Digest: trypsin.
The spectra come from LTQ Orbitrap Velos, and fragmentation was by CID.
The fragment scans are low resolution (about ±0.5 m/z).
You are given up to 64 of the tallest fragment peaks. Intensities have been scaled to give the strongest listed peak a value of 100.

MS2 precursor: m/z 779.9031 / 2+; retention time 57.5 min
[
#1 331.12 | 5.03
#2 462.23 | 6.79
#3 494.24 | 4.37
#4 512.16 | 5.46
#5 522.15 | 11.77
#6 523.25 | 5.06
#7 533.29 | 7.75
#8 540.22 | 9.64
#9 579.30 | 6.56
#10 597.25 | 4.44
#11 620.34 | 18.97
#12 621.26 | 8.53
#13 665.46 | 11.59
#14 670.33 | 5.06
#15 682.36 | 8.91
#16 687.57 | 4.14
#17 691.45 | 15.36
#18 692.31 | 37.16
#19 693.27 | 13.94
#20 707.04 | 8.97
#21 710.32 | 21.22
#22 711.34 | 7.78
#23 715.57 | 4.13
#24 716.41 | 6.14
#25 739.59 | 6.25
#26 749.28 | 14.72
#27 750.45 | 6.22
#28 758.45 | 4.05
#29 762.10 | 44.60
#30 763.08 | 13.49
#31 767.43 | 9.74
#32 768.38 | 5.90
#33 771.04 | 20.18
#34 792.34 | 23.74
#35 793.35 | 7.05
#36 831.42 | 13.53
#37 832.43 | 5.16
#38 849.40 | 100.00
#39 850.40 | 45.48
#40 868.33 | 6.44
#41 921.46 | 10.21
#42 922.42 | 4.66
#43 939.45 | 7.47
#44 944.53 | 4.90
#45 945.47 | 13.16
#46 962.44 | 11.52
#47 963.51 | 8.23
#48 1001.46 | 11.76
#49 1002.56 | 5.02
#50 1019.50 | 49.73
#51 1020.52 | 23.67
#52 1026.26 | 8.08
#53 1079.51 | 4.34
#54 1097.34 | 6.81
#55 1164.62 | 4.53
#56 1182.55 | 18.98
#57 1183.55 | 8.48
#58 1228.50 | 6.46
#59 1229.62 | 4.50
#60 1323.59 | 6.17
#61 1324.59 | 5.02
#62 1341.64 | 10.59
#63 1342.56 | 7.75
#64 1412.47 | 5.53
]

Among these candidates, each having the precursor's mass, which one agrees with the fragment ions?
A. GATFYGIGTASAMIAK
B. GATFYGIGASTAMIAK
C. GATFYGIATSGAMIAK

Answer: A
The matched b and y ions number 23 for A, 19 for B and 17 for C.

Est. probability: 0.99
Explained peaks: 331.12: y3+; 462.23: y4+; 512.16: a5+; 522.15: b5-H2O+; 523.25: b5-H2O+ 13C; 533.29: y5+; 540.22: b5+; 579.30: b6-H2O+; 597.25: b6+; 620.34: y6+; 621.26: y6+ 13C; 665.46: y13++; 682.36: a7+; 691.45: y7+; 692.31: b7-H2O+; 693.27: b7-H2O+ 13C; 707.04: y14-H2O++; 710.32: b7+; 711.34: b7+ 13C; 749.28: b8-H2O+; 750.45: b8-H2O+ 13C; 767.43: b8+; 768.38: b8+ 13C; 771.04: precursor-H2O++; 792.34: y8+; 793.35: y8+ 13C; 831.42: y9-H2O+; 849.40: y9+; 850.40: y9+ 13C; 868.33: b9+; 921.46: b10-H2O+; 939.45: b10+; 944.53: y10-H2O+; 945.47: y10-NH3+; 962.44: y10+; 963.51: y10+ 13C; 1001.46: y11-H2O+; 1019.50: y11+; 1020.52: y11+ 13C; 1079.51: b12-H2O+; 1164.62: y12-H2O+; 1182.55: y12+; 1183.55: y12+ 13C; 1228.50: b13+; 1229.62: b13+ 13C; 1323.59: b14-H2O+; 1324.59: b14-H2O+ 13C; 1341.64: b14+; 1342.56: b14+ 13C